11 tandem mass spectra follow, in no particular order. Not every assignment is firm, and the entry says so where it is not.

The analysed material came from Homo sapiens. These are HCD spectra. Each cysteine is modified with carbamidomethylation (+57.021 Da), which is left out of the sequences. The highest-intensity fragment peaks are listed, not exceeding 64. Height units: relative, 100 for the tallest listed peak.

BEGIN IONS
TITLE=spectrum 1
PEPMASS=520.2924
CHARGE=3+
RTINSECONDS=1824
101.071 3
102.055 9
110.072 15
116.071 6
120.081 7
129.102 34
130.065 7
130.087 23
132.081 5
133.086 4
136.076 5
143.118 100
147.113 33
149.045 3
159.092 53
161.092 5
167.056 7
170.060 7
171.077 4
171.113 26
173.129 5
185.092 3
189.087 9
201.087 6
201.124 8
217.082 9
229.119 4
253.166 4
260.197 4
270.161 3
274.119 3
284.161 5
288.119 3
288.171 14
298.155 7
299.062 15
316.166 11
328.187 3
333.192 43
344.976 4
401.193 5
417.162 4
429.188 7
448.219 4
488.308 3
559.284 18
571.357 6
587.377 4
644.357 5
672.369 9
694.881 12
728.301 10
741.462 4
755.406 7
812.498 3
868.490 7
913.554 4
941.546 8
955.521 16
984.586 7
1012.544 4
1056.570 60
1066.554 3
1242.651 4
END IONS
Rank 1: AVTSILRVAAEDWK
Est. probability: 90%
Alternatives: none close
Mass error: +2.5 ppm
Neutral mass: 1557.855 Da
Ion assignments:
a2	143.118
Imm-W	159.092
y2	333.192
y1-H2O	129.102
y1	147.113
b2	171.113
y1-NH3	130.087
y12++	694.881
y2-NH3	316.166
internal TS	189.087
Imm-E	102.055
internal VT	201.124
internal AE	201.087
internal TS-CO	161.092
internal VT-CO	173.129
y7-NH3++	401.193
y11++	644.357
internal TS-H2O	171.077
y3	448.219
b7	741.462

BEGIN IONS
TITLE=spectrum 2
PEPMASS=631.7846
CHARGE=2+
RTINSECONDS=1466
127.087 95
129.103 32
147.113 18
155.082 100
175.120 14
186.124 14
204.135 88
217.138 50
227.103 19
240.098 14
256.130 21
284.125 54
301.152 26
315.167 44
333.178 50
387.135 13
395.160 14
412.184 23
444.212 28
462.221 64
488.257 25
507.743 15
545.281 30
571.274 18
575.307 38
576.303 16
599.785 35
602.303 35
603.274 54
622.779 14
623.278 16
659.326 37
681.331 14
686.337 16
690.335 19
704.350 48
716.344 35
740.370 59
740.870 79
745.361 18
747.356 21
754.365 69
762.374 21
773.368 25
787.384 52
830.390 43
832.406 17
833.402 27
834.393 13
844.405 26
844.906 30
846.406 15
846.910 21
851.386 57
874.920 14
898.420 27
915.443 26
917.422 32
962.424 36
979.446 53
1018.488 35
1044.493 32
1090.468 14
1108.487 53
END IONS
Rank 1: GPEQM[Oxidation]ELEEGK
Est. probability: 99%
Alternatives: none close
Mass error: +4.0 ppm
Source protein: 26S proteasome regulatory subunit 8 (PSMC5, P62195)
Protein positions: 5-15
Protein's organism: Homo sapiens
Neutral mass: 1261.555 Da
Ion assignments:
b2	155.082
a2	127.087
y2	204.135
y4	462.221
y7	851.386
y10++	603.274
b3	284.125
y8	979.446
y9	1108.487
y7-CH4SO	787.384
y3	333.178
y6	704.350
y3-H2O	315.167
y5	575.307
y8-NH3	962.424
precursor-CH4SO++	599.785
y1-H2O	129.103
y9-CH4SO	1044.493
y4-H2O	444.212
y8-CH4SO	915.443
b4	412.184
a3	256.130
internal PE	227.103
y10-CH4SO++	571.274
y1	147.113
precursor-H2O++ isotope	623.278
y6-H2O	686.337
y9-H2O	1090.468
b4-NH3	395.160
y2-H2O	186.124
precursor-H2O++	622.779

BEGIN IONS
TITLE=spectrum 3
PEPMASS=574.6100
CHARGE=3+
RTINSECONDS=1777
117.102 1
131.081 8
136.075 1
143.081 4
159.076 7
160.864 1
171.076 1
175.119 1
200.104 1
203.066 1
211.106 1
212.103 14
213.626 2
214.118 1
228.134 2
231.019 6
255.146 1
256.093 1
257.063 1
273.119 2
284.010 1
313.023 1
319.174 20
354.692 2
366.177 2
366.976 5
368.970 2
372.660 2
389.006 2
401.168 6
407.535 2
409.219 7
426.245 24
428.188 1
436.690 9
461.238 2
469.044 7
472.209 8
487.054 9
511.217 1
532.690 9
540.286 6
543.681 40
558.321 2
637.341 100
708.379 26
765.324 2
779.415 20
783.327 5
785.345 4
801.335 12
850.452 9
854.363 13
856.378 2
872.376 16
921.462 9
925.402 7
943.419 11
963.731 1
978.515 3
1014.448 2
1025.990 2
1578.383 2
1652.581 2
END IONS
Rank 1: SAGGPTSDAGAAAAPNPGPR
Est. probability: 99%
Alternatives: none close
Mass error: -2.7 ppm
Source protein: Transmembrane and coiled-coil domains protein 2 (TMCC2, O75069)
Protein positions: 43-62
Protein's organism: Homo sapiens
Neutral mass: 1720.808 Da
Ion assignments:
y6	637.341
y7	708.379
y4	426.245
y8	779.415
y6++	319.174
b11	872.376
internal PN	212.103
b11-H2O	854.363
b10	801.335
b12	943.419
y9	850.452
a2	131.081
b12-H2O	925.402
y4-NH3	409.219
b2	159.076
y5	540.286
internal PTSD	401.168
b10-H2O	783.327
internal AA	143.081
y11	978.515
y7++	354.692
b13	1014.448
y4++	213.626
b4	273.119
internal PNPG	366.177
internal SD	203.066
internal AAA	214.118
y2-NH3	255.146
y1	175.119
internal AGA	200.104

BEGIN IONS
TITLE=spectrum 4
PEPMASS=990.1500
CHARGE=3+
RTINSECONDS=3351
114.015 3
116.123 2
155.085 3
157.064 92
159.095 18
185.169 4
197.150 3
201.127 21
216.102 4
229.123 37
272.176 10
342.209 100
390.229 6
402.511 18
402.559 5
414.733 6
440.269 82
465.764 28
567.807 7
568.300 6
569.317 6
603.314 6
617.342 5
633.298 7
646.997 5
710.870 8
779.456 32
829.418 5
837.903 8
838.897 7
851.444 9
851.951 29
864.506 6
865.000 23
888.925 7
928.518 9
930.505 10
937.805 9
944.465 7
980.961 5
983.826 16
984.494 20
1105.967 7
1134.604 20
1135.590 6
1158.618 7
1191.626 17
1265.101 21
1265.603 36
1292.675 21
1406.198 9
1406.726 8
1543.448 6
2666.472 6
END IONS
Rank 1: [Acetyl]-LLGLLHCEECPPSQTGPEEPLEPAPR
Est. probability: 60%
Alternatives: something unlisted (prob. 40%)
Neutral mass: 2967.428 Da
Ion assignments:
y4	440.269
y22++	1265.603
y7	779.456
b22++	1265.101
y12	1292.675
precursor-NH3+++	984.494
y10	1134.604
y11	1191.626
y2	272.176
y16++	851.444
y13++	710.870
y10++	567.807
b14++	838.897
y7++	390.229
y5	569.317

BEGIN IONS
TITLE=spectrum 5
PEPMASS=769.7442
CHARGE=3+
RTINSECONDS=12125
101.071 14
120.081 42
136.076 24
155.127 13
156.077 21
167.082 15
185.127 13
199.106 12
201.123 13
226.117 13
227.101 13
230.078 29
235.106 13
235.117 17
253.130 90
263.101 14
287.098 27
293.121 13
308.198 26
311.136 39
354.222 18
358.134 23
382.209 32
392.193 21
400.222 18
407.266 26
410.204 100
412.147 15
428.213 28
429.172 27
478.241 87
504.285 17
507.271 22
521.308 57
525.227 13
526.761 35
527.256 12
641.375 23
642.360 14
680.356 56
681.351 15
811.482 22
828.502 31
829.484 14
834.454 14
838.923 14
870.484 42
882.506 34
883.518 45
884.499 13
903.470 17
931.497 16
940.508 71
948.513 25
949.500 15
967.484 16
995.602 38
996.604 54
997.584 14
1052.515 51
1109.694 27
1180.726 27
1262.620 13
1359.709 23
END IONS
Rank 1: SGPSVPPLVNPPLPTTFQPGAPH
Est. probability: 90%
Alternatives: none close
Mass error: +2.1 ppm
Source protein: Protein transport protein Sec24A (SEC24A, O95486)
Protein positions: 188-210
Protein's organism: Homo sapiens
Neutral mass: 2306.211 Da
Ion assignments:
b5-H2O	410.204
y2	253.130
y5	478.241
y18++	940.508
internal PPLVN	521.308
y13++	680.356
y10	1052.515
Imm-F	120.081
b4-H2O	311.136
y10++	526.761
b5	428.213
internal VPPL	407.266
internal PPL	308.198
b10	948.513
y13	1359.709
y1	156.077
a5	400.222
y2-H2O	235.117
b10-NH3	931.497
y16-H2O++	834.454
Imm-Q	101.071
internal PGA	226.117

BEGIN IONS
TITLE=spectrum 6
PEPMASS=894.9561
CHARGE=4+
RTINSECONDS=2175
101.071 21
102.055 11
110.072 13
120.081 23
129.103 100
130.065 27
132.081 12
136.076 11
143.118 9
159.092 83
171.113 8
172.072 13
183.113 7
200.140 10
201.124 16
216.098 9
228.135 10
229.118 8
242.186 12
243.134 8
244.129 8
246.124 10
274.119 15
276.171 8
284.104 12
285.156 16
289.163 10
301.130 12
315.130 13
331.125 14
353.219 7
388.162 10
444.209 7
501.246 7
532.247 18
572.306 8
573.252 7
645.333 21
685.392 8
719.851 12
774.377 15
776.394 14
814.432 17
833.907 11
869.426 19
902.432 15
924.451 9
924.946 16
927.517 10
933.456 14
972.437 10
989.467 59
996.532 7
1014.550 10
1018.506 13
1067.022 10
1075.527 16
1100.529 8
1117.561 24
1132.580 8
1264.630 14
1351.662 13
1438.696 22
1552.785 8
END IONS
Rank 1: LKSQDLELSWNLNGLQADLSSFKSQELNERN
Est. probability: 99%
Alternatives: none close
Mass error: +2.7 ppm
Source protein: Low affinity immunoglobulin epsilon Fc receptor (FCER2, P06734)
Protein positions: 102-132
Protein's organism: Homo sapiens
Neutral mass: 3575.795 Da
Ion assignments:
Imm-W	159.092
y8	989.467
y9	1117.561
Imm-F	120.081
y12	1438.696
Imm-Q	101.071
y5	645.333
y15++	869.426
y4	532.247
b7	814.432
y19++	1075.527
internal LS	201.124
internal LNG	285.156
y16-NH3++	924.946
internal SW	274.119
y7	902.432
y6	774.377
y16++	933.456
y10	1264.630
y13++	776.394
internal SQD	331.125
internal NG	172.072
y18++	1018.506
y11	1351.662
internal QAD	315.130
b2	242.186
y12++	719.851
internal WN	301.130
y14++	833.907
Imm-E	102.055
b9	1014.550
internal NL	228.135
y19-NH3++	1067.022
internal NL-CO	200.140
b8	927.517
internal SW-CO	246.124
internal SWN	388.162
y8-NH3	972.437
y2	289.163
y16-H2O++	924.451
internal GL-CO	143.118
internal SQ	216.098
y9-NH3	1100.529
b6	685.392
internal GL	171.113
b5	572.306
internal LE	243.134
internal FK	276.171
internal DL	229.118
internal SQDL	444.209
b9-H2O	996.532
internal LS-H2O	183.113
internal LSWN	501.246

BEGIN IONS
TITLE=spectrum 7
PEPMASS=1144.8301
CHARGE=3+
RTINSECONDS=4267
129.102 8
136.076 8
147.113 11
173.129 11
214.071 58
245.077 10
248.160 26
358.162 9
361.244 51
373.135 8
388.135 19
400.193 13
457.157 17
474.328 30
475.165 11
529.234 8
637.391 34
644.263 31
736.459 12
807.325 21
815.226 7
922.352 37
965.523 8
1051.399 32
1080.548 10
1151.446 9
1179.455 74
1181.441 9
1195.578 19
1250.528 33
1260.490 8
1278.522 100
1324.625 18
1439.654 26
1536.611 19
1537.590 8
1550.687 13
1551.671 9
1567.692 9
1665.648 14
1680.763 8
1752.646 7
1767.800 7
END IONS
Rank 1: KRQDEDYDEQVEESLQDEDDNDVYILTK as its M+1 isotope
Est. probability: 30%
Alternatives: KRQDEDYDEQ[Deamidated]VEESLQDEDDNDVYILTK (prob. 25%); KRQ[Deamidated]DEDYDEQVEESLQDEDDNDVYILTK (prob. 25%); KRQDEDYDEQVEESLQ[Deamidated]DEDDNDVYILTK (prob. 10%)
Source protein: Importin-5 (IPO5, O00410)
Protein positions: 814-841
Protein's organism: Homo sapiens
Neutral mass: 3431.468 Da (M+1 peak)
Ion assignments (top candidate):
y3	361.244
y5	637.391
y4	474.328
y2	248.160
y12	1439.654
y10	1195.578
y11	1324.625
internal RQD	400.193
y13-NH3	1550.687
y6	736.459
y1	147.113
y9	1080.548
y13	1567.692
internal VEE	358.162
y8	965.523
y1-H2O	129.102
Imm-Y	136.076
internal QDE	373.135
internal RQDE	529.234

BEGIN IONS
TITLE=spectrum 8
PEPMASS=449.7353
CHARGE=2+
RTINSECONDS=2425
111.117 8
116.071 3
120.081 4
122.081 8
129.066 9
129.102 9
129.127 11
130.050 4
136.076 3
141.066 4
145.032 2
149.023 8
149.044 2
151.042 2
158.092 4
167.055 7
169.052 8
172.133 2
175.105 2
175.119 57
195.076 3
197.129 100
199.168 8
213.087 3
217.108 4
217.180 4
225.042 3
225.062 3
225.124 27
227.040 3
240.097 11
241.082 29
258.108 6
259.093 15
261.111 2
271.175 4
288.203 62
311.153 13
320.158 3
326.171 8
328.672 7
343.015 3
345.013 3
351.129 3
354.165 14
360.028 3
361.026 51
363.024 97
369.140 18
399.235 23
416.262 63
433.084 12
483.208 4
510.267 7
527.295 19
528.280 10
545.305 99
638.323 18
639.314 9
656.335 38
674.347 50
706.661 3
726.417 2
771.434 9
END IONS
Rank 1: [Gln->pyro-Glu]-QLEEQLR
Est. probability: 99%
Alternatives: none close
Mass error: +0.5 ppm
Neutral mass: 897.456 Da
Ion assignments:
a2	197.129
y4	545.305
y3	416.262
y2	288.203
y1	175.119
y5	674.347
y5-H2O	656.335
internal EE-H2O	241.082
b2	225.124
y3-NH3	399.235
y4-H2O	527.295
internal EE	259.093
b3	354.165
internal EQ-H2O	240.097
y4-NH3	528.280
a3	326.171
y5-H2O++	328.672
internal EQ	258.108
y2-NH3	271.175
b4	483.208
y1-NH3	158.092

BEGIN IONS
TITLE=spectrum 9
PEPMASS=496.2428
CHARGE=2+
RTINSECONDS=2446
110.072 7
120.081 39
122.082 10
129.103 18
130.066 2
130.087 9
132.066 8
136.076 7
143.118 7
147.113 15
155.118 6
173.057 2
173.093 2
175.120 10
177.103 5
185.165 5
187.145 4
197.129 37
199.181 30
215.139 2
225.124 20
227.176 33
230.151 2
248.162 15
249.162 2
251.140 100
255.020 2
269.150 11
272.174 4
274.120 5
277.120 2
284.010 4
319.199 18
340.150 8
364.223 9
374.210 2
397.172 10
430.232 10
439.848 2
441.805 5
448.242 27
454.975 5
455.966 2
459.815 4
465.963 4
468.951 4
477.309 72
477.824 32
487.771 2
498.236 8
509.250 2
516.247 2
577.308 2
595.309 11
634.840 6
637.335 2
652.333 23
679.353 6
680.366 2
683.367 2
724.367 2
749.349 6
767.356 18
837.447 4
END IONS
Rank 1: [Gln->pyro-Glu]-QLDGFEATK
Est. probability: 99%
Alternatives: none close
Mass error: +5.3 ppm
Source protein: 26S proteasome regulatory subunit 8 (PSMC5, P62195)
Protein positions: 279-287
Protein's organism: Homo sapiens
Neutral mass: 990.471 Da
Ion assignments:
Imm-F	120.081
a2	197.129
y4	448.242
y6	652.333
b2	225.124
y1-H2O	129.103
y7	767.356
y3	319.199
y1	147.113
y2	248.162
y5	595.309
b4	397.172
y4-H2O	430.232
y1-NH3	130.087
b3	340.150
y7-H2O	749.349
y2-H2O	230.151

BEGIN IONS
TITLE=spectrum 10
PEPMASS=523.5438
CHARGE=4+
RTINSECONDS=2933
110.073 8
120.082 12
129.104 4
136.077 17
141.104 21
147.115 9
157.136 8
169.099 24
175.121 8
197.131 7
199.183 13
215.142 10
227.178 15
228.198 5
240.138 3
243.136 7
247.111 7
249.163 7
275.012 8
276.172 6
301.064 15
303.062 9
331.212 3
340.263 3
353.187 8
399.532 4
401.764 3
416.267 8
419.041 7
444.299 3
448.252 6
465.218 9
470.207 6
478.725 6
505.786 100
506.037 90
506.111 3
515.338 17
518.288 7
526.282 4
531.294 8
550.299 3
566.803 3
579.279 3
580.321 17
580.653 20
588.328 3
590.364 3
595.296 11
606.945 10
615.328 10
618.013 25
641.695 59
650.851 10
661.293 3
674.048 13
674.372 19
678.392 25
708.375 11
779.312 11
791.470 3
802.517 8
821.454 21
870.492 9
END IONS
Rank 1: APALGLERPEEHLYALVGR
Est. probability: 99%
Alternatives: none close
Mass error: +9.0 ppm
Source protein: Amphoterin-induced protein 3 (AMIGO3, Q86WK7)
Protein positions: 276-294
Protein's organism: Homo sapiens
Neutral mass: 2090.146 Da
Ion assignments:
y18++++	505.786
y18++++ isotope	506.037
y17+++	641.695
y16+++	618.013
y6	678.392
b2	169.099
a2	141.104
y15+++ isotope	580.653
Imm-Y	136.077
y15+++	580.321
y5	515.338
y18+++	674.048
b12++	650.851
y1	175.121
Imm-H	110.073
b14+++	526.282
y3	331.212
b3	240.138
y4	444.299

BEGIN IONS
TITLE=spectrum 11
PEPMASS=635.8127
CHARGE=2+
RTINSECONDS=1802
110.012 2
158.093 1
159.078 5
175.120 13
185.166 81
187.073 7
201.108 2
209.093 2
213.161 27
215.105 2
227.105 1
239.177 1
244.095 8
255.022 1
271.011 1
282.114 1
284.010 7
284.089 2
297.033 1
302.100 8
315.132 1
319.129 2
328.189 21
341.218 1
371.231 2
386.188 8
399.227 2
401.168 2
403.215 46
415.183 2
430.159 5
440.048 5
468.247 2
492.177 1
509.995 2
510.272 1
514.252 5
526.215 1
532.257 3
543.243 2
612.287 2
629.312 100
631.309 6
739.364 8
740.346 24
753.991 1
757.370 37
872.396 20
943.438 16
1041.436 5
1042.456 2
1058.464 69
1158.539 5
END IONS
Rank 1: LVDADQPEPMR
Est. probability: 99%
Alternatives: none close
Mass error: +6.7 ppm
Source protein: Breast carcinoma-amplified sequence 4 (BCAS4, Q8TDM0)
Protein positions: 33-43
Protein's organism: Homo sapiens
Neutral mass: 1269.611 Da
Ion assignments:
y5	629.312
a2	185.166
y9	1058.464
y3	403.215
y6	757.370
b2	213.161
y6-NH3	740.346
b3	328.189
y7	872.396
y8	943.438
y1	175.120
internal DAD	302.100
b7	739.364
y3-NH3	386.188
internal DQ	244.095
internal DA	187.073
b5	514.252
y9-NH3	1041.436
internal DADQ	430.159
internal DA-CO	159.078
y4	532.257
y5-NH3	612.287
b4	399.227
internal VD	215.105
internal VDAD	401.168
a4	371.231
internal PE-H2O	209.093
internal ADQ	315.132
y1-NH3	158.093
internal PE	227.105